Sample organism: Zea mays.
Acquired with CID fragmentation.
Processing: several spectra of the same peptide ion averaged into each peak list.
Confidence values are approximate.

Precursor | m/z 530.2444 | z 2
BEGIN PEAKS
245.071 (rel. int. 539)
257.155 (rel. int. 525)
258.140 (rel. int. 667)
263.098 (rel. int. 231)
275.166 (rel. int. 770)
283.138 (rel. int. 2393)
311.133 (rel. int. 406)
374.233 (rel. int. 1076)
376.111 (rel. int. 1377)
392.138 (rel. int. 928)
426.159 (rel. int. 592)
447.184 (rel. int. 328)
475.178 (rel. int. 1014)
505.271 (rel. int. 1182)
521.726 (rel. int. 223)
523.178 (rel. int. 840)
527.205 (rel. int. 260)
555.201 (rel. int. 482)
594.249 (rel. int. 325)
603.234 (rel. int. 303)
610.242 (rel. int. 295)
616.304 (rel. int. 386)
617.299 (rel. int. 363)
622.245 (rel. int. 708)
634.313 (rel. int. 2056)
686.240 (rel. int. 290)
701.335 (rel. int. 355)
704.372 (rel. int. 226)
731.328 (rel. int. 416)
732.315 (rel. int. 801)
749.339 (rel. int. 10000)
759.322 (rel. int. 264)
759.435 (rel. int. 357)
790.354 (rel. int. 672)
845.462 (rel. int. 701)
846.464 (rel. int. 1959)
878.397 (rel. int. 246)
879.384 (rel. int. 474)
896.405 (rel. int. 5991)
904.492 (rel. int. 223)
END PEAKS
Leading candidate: YFDEMVQK
Confidence: 99%
Monoisotopic mass: 1058.4743 Da | Share of listed intensity explained: 83% | Backbone bonds with an ion: 6 of 7 | Order not fixed by the main ion series: Q7-K8
Annotation: 245.07 -> internal-DE | 257.16 -> y2-H2O | 258.14 -> y2-NH3 | 263.10 -> internal-FD | 275.17 -> y2 | 283.14 -> a2 | 311.13 -> b2 | 374.23 -> y3 | 376.11 -> internal-DEM | 392.14 -> internal-FDE | 426.16 -> b3 | 475.18 -> internal-DEMV | 505.27 -> y4 | 521.73 -> p-NH3++ | 523.18 -> internal-FDEM | 527.21 -> a4 | 555.20 -> b4 | 616.30 -> y5-H2O | 634.31 -> y5 | 686.24 -> b5 | 731.33 -> y6-H2O | 732.32 -> y6-NH3 | 749.34 -> y6 | 878.40 -> y7-H2O | 879.38 -> y7-NH3 | 896.41 -> y7